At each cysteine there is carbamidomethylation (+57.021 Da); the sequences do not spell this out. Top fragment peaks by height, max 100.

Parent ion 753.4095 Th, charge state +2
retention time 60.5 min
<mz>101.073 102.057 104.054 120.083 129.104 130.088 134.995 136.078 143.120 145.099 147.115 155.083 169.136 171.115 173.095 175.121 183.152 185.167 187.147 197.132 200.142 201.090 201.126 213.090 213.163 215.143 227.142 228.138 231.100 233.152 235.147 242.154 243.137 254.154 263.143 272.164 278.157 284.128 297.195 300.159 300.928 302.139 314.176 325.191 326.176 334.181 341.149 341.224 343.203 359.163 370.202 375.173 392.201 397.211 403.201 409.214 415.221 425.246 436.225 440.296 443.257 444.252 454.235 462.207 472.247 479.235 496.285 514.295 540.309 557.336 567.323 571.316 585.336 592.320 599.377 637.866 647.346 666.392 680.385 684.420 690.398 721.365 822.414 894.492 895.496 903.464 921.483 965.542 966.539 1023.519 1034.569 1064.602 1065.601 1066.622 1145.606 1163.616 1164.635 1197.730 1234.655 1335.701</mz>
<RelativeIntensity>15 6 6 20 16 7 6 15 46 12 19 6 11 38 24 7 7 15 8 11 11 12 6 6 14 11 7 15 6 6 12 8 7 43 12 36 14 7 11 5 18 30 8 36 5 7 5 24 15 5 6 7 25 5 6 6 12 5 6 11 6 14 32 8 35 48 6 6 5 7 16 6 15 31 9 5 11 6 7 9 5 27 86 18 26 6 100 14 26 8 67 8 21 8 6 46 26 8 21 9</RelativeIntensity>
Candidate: GLTAEIVTEISNMK, 0.99
Molecular formula: C64H112N16O23S
Error: +15.8 ppm
Explained intensity: 67%
Backbone bonds with an ion: 12 of 13
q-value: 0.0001
From protein: Fe-S cluster assembly protein SufB (sufB, A0A1D2KL64)
Residues: 28-41
Observed mass: 1504.804 Da
Residues the ladder does not order: G1-L2
Fragment matches: 147.115 y1; 278.157 y2; 392.201 y3; 479.235 y4; 592.320 y5; 721.365 y6; 822.414 y7; 921.483 y8; 1034.569 y9; 1163.616 y10; 1234.655 y11; 1335.701 y12; 171.115 b2; 272.164 b3; 343.203 b4; 472.247 b5; 585.336 b6; 129.104 y1-H2O; 130.088 y1-NH3; 375.173 y3-NH3; 462.207 y4-NH3; 403.201 y7-NH3^2+; 1145.606 y10-H2O; 254.154 b3-H2O; 325.191 b4-H2O; 454.235 b5-H2O; 567.323 b6-H2O; 666.392 b7-H2O; 143.120 a2; 444.252 a5; 557.336 a6; 145.099 int. TA-CO; 155.083 int. TA-H2O; 173.095 int. TA; 187.147 int. LT-CO; 197.132 int. LT-H2O; 201.090 int. AE; 201.126 int. VT; 213.090 int. TE-H2O; 215.143 int. LT; 231.100 int. TE; 243.137 int. EI; 284.128 int. TAE-H2O; 302.139 int. TAE; 314.176 int. AEI; 415.221 int. LTAE; 443.257 int. EIVT; 102.057 immonium E; 104.054 immonium M
Probable second peptide in the scan: LVQVVAGFSPLFAR, 2+, precursor 752.45. Ions: 175.121 y1; 213.163 b2; 341.224 b3; 440.296 b4; 690.398 y6; 894.492 y8; 1064.602 y10

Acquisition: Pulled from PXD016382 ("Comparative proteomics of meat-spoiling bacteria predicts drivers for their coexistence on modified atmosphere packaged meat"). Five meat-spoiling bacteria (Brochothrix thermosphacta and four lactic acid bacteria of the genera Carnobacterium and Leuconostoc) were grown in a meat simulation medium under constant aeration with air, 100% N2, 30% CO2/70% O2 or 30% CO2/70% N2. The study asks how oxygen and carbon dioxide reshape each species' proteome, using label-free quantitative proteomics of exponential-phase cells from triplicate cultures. Recorded for this sample: material: bacterial cells; medium: meat simulation medium; time: exponential growth phase. Enzymatic digestion was performed using trypsin. Acquisition: HCD on Q Exactive HF-X.